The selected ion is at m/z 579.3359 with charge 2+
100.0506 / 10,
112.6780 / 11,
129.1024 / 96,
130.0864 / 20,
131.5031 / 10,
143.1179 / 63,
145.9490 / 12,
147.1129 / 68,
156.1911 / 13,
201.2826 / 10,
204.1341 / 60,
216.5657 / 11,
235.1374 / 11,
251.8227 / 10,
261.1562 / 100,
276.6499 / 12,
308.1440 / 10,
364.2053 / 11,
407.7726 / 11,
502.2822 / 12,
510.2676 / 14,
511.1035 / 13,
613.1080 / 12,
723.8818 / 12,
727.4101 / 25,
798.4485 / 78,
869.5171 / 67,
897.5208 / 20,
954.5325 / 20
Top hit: (+57.02)-ITRGIEAVGGK [tentative]
Neutral mass: 1156.657 Da
Peak annotations:
100.0506 / 10 = unassigned,
112.6780 / 11 = unassigned,
129.1024 / 96 = y1-18,
130.0864 / 20 = y1-17,
131.5031 / 10 = unassigned,
143.1179 / 63 = a1,
145.9490 / 12 = unassigned,
147.1129 / 68 = y1,
156.1911 / 13 = unassigned,
201.2826 / 10 = unassigned,
204.1341 / 60 = y2,
216.5657 / 11 = unassigned,
235.1374 / 11 = unassigned,
251.8227 / 10 = unassigned,
261.1562 / 100 = y3,
276.6499 / 12 = unassigned,
308.1440 / 10 = unassigned,
364.2053 / 11 = b6^2,
407.7726 / 11 = unassigned,
502.2822 / 12 = unassigned,
510.2676 / 14 = unassigned,
511.1035 / 13 = unassigned,
613.1080 / 12 = unassigned,
723.8818 / 12 = unassigned,
727.4101 / 25 = b6,
798.4485 / 78 = b7,
869.5171 / 67 = a8,
897.5208 / 20 = b8,
954.5325 / 20 = b9

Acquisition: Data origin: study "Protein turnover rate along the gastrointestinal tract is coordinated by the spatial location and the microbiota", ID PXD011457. Species of origin: Mus musculus. Digestion protease: trypsin. Fragmentation used: HCD.